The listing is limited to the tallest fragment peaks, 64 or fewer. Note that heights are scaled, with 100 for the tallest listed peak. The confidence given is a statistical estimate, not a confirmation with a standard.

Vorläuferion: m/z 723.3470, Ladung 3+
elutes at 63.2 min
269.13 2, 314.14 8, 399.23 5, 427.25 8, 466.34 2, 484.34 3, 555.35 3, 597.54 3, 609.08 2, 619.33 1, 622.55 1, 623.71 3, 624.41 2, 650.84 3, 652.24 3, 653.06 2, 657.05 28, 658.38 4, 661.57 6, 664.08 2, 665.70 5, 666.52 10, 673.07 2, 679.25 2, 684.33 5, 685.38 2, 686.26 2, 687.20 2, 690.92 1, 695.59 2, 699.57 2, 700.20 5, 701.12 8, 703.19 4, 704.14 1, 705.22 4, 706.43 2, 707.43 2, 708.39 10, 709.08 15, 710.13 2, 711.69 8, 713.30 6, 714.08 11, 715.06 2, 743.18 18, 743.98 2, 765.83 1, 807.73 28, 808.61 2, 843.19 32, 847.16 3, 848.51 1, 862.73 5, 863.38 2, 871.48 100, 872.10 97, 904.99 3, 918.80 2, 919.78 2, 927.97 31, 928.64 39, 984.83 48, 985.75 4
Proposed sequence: AELLGAEYQMHTVSNYWR
Est. probability: 99%
PTMs: none
Molecular formula: C97H142N26O29S
Monoisotopic mass: 2167.0157 Da
Precursor mass error: +1.6 ppm
Backbone bonds with an ion: 9 of 17
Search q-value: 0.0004
Order not fixed by the main ion series: A1-E2, M10-T12, V13-R18
Explained peaks:
b3+: 314.14
b4+: 427.25
b5+: 484.34
b6+: 555.35
y9++: 597.54
y16+++: 657.05
y10++: 661.57
b7-H2O+: 666.52
b12++: 673.07
b7+: 684.33
b7+ isotope: 685.38
y5-NH3+: 708.39
y11++: 743.18
y12++: 807.73
y13++: 843.19
y14++: 871.48
y15++: 927.97
y16++: 984.83

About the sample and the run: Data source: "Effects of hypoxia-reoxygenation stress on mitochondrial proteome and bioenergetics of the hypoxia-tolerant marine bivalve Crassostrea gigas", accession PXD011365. Organism of origin: Magallana gigas. Conditions of this sample: material: gill mitochondria. Digestion was done with trypsin. For these spectra the fragmentation method was CID. MS2 resolution: low (0.5 m/z tolerance).